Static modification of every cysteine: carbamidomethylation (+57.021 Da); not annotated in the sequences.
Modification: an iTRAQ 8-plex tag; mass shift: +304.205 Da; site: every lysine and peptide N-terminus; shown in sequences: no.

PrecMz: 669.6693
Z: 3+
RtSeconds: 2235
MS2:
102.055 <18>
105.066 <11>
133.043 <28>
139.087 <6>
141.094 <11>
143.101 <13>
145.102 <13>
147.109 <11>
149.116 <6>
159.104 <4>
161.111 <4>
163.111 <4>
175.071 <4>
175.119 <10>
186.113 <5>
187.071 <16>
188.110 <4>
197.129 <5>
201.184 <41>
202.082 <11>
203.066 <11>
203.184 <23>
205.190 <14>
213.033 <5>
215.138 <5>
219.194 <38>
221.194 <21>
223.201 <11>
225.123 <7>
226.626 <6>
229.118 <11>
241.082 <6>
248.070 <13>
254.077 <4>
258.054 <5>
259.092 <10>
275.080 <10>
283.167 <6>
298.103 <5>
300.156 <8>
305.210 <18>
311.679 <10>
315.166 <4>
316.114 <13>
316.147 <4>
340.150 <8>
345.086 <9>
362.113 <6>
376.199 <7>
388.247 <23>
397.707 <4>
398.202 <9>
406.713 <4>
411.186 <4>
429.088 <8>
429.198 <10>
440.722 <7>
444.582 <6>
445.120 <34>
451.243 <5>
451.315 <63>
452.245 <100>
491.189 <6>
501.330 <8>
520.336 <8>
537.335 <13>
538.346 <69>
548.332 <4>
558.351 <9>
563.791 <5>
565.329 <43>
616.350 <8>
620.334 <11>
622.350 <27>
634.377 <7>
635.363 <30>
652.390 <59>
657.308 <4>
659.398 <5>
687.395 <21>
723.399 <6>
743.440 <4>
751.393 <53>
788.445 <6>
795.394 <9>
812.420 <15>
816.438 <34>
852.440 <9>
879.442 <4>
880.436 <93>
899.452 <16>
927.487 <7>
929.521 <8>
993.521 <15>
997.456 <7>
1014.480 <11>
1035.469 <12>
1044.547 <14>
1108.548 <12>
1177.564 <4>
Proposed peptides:
1. M(ox)LGEELDSCNSK - 99%
Formula: C68[13C]14H139N21[15N]2O30S2 | Theoretical neutral mass: 2005.9910 Da | Precursor mass error: -2.5 ppm | Share of listed intensity explained: 67% | Bond coverage: 11 of 11
Identified fragments:
- 451.315: y(1)
- 538.346: y(2)
- 652.390: y(3)
- 812.420: y(4)
- 406.713: y(4)(2+)
- 899.452: y(5)
- 1014.480: y(6)
- 452.245: b(1)
- 565.329: b(2)
- 622.350: b(3)
- 751.393: b(4)
- 880.436: b(5)
- 993.521: b(6)
- 1108.548: b(7)
- 520.336: y(2)-H2O
- 634.377: y(3)-H2O
- 635.363: y(3)-NH3
- 795.394: y(4)-NH3
- 397.707: y(4)-H2O(2+)
- 398.202: y(4)-NH3(2+)
- 997.456: y(6)-NH3
- 501.330: b(2)-CH4SO
- 558.351: b(3)-CH4SO
- 687.395: b(4)-CH4SO
- 816.438: b(5)-CH4SO
- 929.521: b(6)-CH4SO
- 1044.547: b(7)-CH4SO
- 1177.564: b(8)-H2O
- 537.335: a(2)
- 723.399: a(4)
- 852.440: a(5)
- 175.071: int. DS-CO
- 187.071: int. GE
- 202.082: int. NS
- 203.066: int. DS
- 229.118: int. LD
- 241.082: int. EE-H2O
- 248.070: int. SC
- 259.092: int. EE
- 275.080: int. CN
- 298.103: int. GEE-H2O
- 300.156: int. LGE
- 316.114: int. GEE
- 316.147: int. LDS
- 362.113: int. SCN
- 429.198: int. LGEE
- 102.055: E immonium
- 133.043: C(cam) immonium
- 305.210: whole tag

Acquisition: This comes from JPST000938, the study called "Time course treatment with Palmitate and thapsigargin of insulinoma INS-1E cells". Species sampled: Rattus rattus. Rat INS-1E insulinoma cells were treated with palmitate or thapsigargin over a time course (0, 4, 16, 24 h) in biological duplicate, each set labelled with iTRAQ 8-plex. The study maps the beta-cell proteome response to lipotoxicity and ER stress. Sample conditions: material: INS-1E insulinoma cells; strain: INS-1E. Proteins were subjected to digestion with trypsin. The fragmentation method was HCD, and the measurements were made on LTQ Orbitrap Velos.